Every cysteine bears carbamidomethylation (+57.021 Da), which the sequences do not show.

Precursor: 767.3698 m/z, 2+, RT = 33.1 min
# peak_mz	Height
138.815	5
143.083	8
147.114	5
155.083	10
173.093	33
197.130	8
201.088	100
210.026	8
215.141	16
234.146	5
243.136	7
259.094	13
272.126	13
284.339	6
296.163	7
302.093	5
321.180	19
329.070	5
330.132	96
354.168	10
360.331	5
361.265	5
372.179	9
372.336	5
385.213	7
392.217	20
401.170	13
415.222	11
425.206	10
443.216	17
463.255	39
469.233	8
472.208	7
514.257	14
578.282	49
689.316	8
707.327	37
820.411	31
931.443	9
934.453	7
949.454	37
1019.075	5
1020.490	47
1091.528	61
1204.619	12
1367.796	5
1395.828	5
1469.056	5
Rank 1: AEEIAAEIEN(+0.98)AASSK
Probability: 0.99
PTMs: deamidation on N10 | Molecular formula: C63H104N16O28 | Calculated mass: 1532.7206 Da | From protein: Ataxin-2-like protein (LOC113495904, A0A7E5VQT9) | Location: 222-236
Labelled peaks: 201.088 -> b2, 330.132 -> b3, 1091.528 -> y11, 578.282 -> y6, 1020.490 -> y10, 463.255 -> y5, 949.454 -> y9, 707.327 -> y7, 173.093 -> a2, 820.411 -> y8, 392.217 -> y4, 321.180 -> y3, 443.216 -> b4, 215.141 -> internal-EI-CO, 514.257 -> b5, 272.126 -> internal-AAE, 259.094 -> internal-EE, 1204.619 -> y12, 415.222 -> a4, 425.206 -> b4-H2O, 354.168 -> y7²⁺, 931.443 -> y9-H2O, 372.179 -> internal-EEI, 143.083 -> internal-AA, 689.316 -> y7-H2O, 243.136 -> internal-EI, 385.213 -> internal-EIAA, 147.114 -> y1, 234.146 -> y2

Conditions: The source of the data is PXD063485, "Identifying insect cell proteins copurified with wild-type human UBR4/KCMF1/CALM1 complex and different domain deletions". Biological source: Trichoplusia ni. The sample: strain: High Five cells; material: purified recombinant human UBR4/KCMF1/CALM1 complex with copurified insect proteins; extract: HisTrap affinity and size-exclusion purification. The proteins were cleaved with trypsin. The instrument was Orbitrap Exploris 480, and the fragmentation method was HCD.